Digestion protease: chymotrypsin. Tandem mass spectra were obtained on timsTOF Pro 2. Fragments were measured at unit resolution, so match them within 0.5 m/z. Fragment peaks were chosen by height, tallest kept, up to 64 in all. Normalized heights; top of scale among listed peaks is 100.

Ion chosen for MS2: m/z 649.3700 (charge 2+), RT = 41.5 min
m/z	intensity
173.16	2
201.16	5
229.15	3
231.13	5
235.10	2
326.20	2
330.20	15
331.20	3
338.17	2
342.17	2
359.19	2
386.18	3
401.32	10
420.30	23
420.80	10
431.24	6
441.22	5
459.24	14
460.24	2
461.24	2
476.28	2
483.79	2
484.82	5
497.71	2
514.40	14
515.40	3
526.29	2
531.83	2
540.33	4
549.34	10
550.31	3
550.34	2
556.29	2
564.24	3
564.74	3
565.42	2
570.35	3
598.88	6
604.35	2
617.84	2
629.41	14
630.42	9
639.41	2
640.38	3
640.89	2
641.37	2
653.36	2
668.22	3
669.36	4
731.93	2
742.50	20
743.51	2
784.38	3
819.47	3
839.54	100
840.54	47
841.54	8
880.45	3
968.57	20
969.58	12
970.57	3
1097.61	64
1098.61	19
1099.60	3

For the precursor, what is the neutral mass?
The value is 1296.725 Da, the product of (m/z − 1.00728) and 2.

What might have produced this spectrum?
* TVEEPLDLIRL (confidence 99%)

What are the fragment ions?
839.54 → y7
1097.61 → y9
840.54 → y7 13C
420.30 → y7++
742.50 → y6
968.57 → y8
1098.61 → y9 13C
330.20 → b3
629.41 → y5
514.40 → y4
459.24 → b4
969.58 → y8 13C
401.32 → y3
549.34 → y9++
598.88 → y10++
431.24 → a4
441.22 → b4-H2O
201.16 → b2
484.82 → y8++
669.36 → b6
515.40 → y4 13C
640.38 → parent-H2O++
784.38 → b7
460.24 → b4 13C
743.51 → y6 13C
173.16 → a2
556.29 → b5

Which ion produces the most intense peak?
m/z: 839.54 | Ion: y7 | Description: the last 7 residues (PLDLIRL), charge 1+

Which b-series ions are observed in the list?
b2, b3, b4, b5, b6 and b7.

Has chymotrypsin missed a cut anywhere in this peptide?
Total missed: 2 (after L6 and L8).

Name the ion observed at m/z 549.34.
m/z 549.34 = y9++; the last 9 residues (EEPLDLIRL), charge 2+.